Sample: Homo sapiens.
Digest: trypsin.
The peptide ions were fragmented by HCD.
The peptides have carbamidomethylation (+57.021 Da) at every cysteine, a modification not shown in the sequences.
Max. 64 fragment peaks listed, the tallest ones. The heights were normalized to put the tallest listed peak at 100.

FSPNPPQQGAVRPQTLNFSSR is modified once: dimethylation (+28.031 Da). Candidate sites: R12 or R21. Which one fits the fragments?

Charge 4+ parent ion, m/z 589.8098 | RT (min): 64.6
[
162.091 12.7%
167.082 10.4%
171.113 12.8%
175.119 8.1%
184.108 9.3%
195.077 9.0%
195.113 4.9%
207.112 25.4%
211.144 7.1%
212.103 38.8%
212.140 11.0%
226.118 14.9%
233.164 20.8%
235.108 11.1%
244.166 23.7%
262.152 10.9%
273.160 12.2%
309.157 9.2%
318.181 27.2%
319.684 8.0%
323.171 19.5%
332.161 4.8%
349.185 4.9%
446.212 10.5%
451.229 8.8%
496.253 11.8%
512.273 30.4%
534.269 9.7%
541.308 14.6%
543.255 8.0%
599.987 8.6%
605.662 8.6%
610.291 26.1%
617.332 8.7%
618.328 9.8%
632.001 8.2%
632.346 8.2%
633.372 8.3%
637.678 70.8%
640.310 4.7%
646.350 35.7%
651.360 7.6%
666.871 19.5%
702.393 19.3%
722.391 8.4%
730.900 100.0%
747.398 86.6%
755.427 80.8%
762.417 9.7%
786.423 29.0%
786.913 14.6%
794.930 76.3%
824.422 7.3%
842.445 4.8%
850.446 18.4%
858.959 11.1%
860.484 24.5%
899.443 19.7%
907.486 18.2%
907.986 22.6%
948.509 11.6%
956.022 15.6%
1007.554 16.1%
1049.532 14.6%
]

With the modification at R12, the peptide reads FSPNPPQQGAVR(+28.03)PQTLNFSSR. y4 at 496.253, y5 at 610.291 and y9 at 1049.532 can be matched with the modification on R12, but not with it on R21.

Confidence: 0.90
Annotation:
| m/z | ion |
|---|---|
| 171.113 | AV internal |
| 175.119 | y1 |
| 184.108 | PN-CO internal |
| 195.113 | PP internal |
| 207.112 | a2 |
| 212.103 | PN internal |
| 226.118 | PQ internal |
| 235.108 | b2 |
| 262.152 | y2 |
| 309.157 | PNP internal |
| 323.171 | PPQ internal |
| 332.161 | b3 |
| 349.185 | y3 |
| 446.212 | b4 |
| 451.229 | PPQQ internal |
| 496.253 | y4 |
| 534.269 | PNPPQ internal |
| 543.255 | b5 |
| 610.291 | y5 |
| 617.332 | y10^2 |
| 637.678 | y17^3 |
| 640.310 | b6 |
| 666.871 | y11^2 |
| 702.393 | y12^2 |
| 722.391 | y13-NH3^2 |
| 730.900 | y13^2 |
| 786.423 | y14-NH3^2 |
| 794.930 | y14^2 |
| 824.422 | y7 |
| 850.446 | y15-NH3^2 |
| 858.959 | y15^2 |
| 907.486 | y16^2 |
| 907.986 | y16^2 M+1 |
| 956.022 | y17^2 |
| 1049.532 | y9 |